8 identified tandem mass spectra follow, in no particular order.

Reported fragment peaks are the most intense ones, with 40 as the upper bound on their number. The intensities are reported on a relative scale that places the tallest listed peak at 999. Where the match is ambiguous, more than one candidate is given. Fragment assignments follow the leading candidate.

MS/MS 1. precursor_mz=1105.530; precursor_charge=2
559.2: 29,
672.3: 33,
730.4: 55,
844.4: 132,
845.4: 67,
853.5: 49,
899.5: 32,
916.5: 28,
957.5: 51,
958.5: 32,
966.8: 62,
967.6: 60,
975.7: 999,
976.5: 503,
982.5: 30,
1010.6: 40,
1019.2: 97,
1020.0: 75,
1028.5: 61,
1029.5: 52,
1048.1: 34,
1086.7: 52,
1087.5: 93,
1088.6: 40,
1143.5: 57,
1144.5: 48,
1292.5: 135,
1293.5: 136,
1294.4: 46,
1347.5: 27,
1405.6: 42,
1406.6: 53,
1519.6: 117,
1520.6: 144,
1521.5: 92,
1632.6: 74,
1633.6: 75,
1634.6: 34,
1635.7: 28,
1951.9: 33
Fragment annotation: 730.4 is y6 | 845.4 is y7 +N(deam) | 1029.5 is y9 +AL | 1293.5 is y11 +C(mmts)D | 1406.6 is y12 +L | 1520.6 is y13 +N | 975.7 is y17++ | 1019.2 is y18++ +S | 1048.1 is y19++ +G | 916.5 is b9 | 1010.6 is y18-H2O++ | 559.2 is b6-NH3 | 672.3 is b7-NH3 | 1347.5 is b13-NH3 | 1519.6 is b15-NH3 | 1294.4 is y11 13C | 1521.5 is y13 13C
What it could be:
1. NGSPGYINLC(mmts)DALN(deam)GWQLVK isolated at M+1 (0.85)
Source protein: Bifunctional purine biosynthesis protein ATIC (BEMITA_LOCUS14135, A0A9P0APQ9) | Taxon: Bemisia tabaci | Observed mass: 2209.045 Da (M+1 peak)

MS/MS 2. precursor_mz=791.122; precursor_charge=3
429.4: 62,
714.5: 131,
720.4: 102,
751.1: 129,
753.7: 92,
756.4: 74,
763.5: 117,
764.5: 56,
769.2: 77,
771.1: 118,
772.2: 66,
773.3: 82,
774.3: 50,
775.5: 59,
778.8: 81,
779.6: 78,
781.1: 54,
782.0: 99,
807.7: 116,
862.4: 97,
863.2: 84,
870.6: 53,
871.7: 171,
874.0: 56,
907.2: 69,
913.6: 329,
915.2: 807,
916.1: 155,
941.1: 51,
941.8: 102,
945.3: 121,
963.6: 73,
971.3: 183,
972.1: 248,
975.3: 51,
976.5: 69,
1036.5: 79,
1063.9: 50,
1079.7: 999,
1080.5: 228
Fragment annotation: 751.1 is y14++ | 807.7 is y15++ +L | 871.7 is y16++ +Q | 915.2 is y17++ +S | 1079.7 is y20++ +SEI | 429.4 is b4 | 870.6 is b8 | 763.5 is b14++ | 720.4 is y20+++ or b13++
What it could be:
1. LVSEISQLNLLEVSELSGALKK isolated at M+1 (0.90)
Source protein: 39S ribosomal protein L12, mitochondrial (BEMITA_LOCUS8063, A0A9P0AET8) | Taxon: Bemisia tabaci | Observed mass: 2370.344 Da (M+1 peak)

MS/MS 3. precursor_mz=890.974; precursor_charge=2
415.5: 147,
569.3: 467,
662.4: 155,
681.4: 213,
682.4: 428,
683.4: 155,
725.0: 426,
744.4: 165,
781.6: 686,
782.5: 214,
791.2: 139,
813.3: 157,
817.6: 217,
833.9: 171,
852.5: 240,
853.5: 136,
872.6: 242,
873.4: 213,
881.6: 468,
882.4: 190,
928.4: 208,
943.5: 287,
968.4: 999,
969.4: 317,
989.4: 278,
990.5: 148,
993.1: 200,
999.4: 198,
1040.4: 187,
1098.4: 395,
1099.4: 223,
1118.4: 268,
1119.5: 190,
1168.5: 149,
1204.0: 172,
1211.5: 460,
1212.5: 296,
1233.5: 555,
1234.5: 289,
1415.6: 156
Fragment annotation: 569.3 is y5 | 682.4 is y6 +I | 852.5 is y8 +AV | 989.4 is y9 +H | 1118.4 is y10 +E | 1233.5 is y11 +D | 681.4 is y12++ +K | 725.0 is y13++ +S | 662.4 is b6 | 791.2 is b7 +E | 928.4 is b8 +H | 999.4 is b9 +A | 1098.4 is b10 +V | 1211.5 is b11 +I | 1415.6 is b13 +GF | 817.6 is b15++ +FA | 781.6 is y14++ or y7 | 881.6 is parent-H2O++ | 683.4 is y6 13C | 853.5 is y8 13C | 990.5 is y9 13C | 1099.4 is b10 13C | 1119.5 is y10 13C | 1212.5 is b11 13C | 1234.5 is y11 13C
What it could be:
1. AFISKDEHAVIGFFAK isolated at M+1 (0.99)
Source protein: Protein disulfide-isomerase (BEMITA_LOCUS10188, A0A9P0F4F9) | Taxon: Bemisia tabaci | Observed mass: 1779.933 Da (M+1 peak)

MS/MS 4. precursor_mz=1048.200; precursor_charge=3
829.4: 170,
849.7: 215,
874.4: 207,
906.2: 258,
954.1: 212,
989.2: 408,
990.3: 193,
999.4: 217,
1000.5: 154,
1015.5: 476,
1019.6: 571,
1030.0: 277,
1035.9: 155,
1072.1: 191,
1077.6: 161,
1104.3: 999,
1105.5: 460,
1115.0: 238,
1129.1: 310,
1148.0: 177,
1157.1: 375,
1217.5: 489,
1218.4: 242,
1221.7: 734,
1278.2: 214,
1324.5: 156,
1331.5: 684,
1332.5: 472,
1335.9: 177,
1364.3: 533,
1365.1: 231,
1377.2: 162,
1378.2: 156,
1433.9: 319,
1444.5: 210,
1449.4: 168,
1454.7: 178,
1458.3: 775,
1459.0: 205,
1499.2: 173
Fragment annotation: 874.4 is y7 | 989.2 is y8 +D | 1104.3 is y9 +D | 1217.5 is y10 +L | 1331.5 is y11 +N | 1444.5 is y12 +L | 1015.5 is y17++ | 1072.1 is y18++ +I | 1157.1 is y20++ +GL | 1221.7 is y21++ +E | 1278.2 is y22++ +I | 1335.9 is y23++ +D | 1364.3 is y24++ +G | 1458.3 is y26++ +GM | 829.4 is b8 | 999.4 is b10 +GL | 1454.7 is b14 | 849.7 is b16++ +NE | 906.2 is b17++ +L | 1019.6 is b19++ +NL | 1377.2 is b25++ | 1433.9 is b26++ +I | 1148.0 is y20-H2O++ | 954.1 is b18-H2O++ | 990.3 is y8 13C | 1000.5 is b10 13C | 1105.5 is y9 13C | 1218.4 is y10 13C | 1332.5 is y11 13C
What it could be:
1. LLGMGDIEGLIDKVNELNLDDNEELIEK isolated at M+1 (0.99)
Source protein: Signal recognition particle 54 kDa protein (BEMITA_LOCUS970, A0A9P0A1H3) | Taxon: Bemisia tabaci | Observed mass: 3141.578 Da (M+1 peak)

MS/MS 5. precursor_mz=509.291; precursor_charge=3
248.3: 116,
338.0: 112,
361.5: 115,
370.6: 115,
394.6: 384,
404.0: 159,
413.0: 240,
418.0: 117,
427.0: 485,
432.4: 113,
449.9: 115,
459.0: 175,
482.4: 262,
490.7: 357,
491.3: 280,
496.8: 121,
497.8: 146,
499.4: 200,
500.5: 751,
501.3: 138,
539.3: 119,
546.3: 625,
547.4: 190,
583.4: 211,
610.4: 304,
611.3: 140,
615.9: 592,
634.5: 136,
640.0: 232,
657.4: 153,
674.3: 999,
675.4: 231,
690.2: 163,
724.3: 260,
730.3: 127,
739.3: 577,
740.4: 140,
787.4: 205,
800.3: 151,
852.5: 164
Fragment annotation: 546.3 is y5 | 674.3 is y6 +Q | 787.4 is y7 +I | 394.6 is y7++ | 459.0 is y8++ +E | 610.4 is b6 | 739.3 is b7 +E | 852.5 is b8 +I | 427.0 is b8++ | 490.7 is b9++ +Q | 583.4 is b11++ +NA | 640.0 is b12++ +I | 657.4 is y6-NH3 | 499.4 is y9-H2O++ | 547.4 is y5 13C | 611.3 is b6 13C | 675.4 is y6 13C | 740.4 is b7 13C
What it could be:
1. KPN(deam)GIVEIQNAITK (0.90)
Source protein: Glutamine synthetase (BEMITA_LOCUS6717, A0A7S5HG41) | Taxon: Bemisia tabaci | Observed mass: 1524.851 Da

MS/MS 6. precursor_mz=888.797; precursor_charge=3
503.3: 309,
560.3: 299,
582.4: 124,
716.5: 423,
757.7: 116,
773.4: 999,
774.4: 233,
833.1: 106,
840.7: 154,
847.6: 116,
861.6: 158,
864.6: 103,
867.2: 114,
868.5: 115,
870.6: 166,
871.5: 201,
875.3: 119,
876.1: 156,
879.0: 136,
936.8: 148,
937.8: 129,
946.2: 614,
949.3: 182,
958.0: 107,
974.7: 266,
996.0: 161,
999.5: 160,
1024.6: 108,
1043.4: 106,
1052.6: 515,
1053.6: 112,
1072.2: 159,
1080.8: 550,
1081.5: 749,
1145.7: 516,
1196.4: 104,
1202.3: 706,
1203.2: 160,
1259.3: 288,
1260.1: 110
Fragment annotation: 503.3 is y4 | 560.3 is y5 +G | 716.5 is y7 +GV | 773.4 is y8 +G | 999.5 is y10 +LL | 582.4 is b6 | 833.1 is b16++ | 946.2 is b18++ +LL | 974.7 is b19++ +G | 1052.6 is b21++ +GV | 1081.5 is b22++ +G | 1145.7 is b23++ +E | 1202.3 is b24++ +I | 1259.3 is b25++ +N | 868.5 is y9-H2O | 1072.2 is b22-H2O++ | 774.4 is y8 13C
What it could be:
1. GKLLAVIGDEDTC(mmts)VGFLLGGVGEINK isolated at M+1 (0.90)
Source protein: V-type proton ATPase subunit F (BEMITA_LOCUS14194, A0A9P0AJS5) | Taxon: Bemisia tabaci | Observed mass: 2663.369 Da (M+1 peak)

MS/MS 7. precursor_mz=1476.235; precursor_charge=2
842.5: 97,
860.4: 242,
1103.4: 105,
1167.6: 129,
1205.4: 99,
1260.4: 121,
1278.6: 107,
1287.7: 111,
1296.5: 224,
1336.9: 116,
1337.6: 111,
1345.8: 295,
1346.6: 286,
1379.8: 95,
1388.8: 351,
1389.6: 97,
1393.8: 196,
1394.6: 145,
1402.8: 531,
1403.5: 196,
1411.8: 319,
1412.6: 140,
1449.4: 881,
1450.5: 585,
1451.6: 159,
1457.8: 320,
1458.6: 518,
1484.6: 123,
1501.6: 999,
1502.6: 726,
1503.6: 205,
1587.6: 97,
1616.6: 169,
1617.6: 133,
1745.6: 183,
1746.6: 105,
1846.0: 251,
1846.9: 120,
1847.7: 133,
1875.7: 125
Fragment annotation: 1103.4 is y9 | 1388.8 is y11 +RE | 1501.6 is y12 +L | 1616.6 is y13 +D | 1745.6 is y14 +E | 1167.6 is y19++ | 860.4 is b8 | 1205.4 is b11 +SEE | 1449.4 is b13 +ED | 1260.4 is b21++ | 1402.8 is b24++ +GNI | 1484.6 is y12-NH3 | 1389.6 is y11 13C | 1450.5 is b13 13C | 1502.6 is y12 13C | 1617.6 is y13 13C | 1746.6 is y14 13C
What it could be:
1. LFVSGLKDSEEEDLREYFSQFGNIK isolated at M+1 (0.85)
Source protein: RRM domain-containing protein (BEMITA_LOCUS4688, A0A9P0A6S8) | Taxon: Bemisia tabaci | Observed mass: 2950.455 Da (M+1 peak)

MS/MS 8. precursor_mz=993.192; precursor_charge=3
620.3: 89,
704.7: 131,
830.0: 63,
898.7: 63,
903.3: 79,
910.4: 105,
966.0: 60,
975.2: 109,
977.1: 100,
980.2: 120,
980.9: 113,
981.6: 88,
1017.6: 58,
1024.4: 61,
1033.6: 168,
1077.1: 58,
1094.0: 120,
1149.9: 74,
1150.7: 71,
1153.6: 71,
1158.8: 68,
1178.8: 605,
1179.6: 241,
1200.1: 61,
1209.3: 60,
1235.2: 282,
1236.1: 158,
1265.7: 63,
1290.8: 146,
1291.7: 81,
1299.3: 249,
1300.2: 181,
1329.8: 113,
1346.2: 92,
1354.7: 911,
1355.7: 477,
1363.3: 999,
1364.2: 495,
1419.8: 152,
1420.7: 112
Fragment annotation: 910.4 is y8 | 704.7 is y12++ | 898.7 is y16++ | 980.2 is y17++ +Y | 1094.0 is y19++ +NL | 1178.8 is y21++ +GL | 1235.2 is y22++ +L | 1299.3 is y23++ +Q | 1363.3 is y24++ +Q | 1419.8 is y25++ +I | 620.3 is b5 | 1017.6 is b9 | 977.1 is b17++ | 1033.6 is b18++ +I | 1077.1 is b19++ +S | 1158.8 is b20++ +Y | 1209.3 is b21++ +T | 1265.7 is b22++ +L | 1329.8 is b23++ +Q | 1200.1 is b21-H2O++
What it could be:
1. HIQQLGLNLYATTDREVISYTLQGNK isolated at M+2 (0.98)
Source protein: Uncharacterized protein (BEMITA_LOCUS8091, A0A9P0AEW0) | Taxon: Bemisia tabaci | Observed mass: 2976.554 Da (M+2 peak)

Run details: The biological material was derived from Bemisia tabaci. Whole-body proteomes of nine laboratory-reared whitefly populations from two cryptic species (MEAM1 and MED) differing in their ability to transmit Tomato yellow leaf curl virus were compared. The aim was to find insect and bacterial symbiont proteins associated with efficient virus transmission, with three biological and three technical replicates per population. Sample conditions: material: whole adult insects; medium: cotton seedlings. Digestion protease: trypsin. Tandem mass spectra were obtained on LTQ Orbitrap Velos. Expect fragment mass errors of up to 0.5 m/z.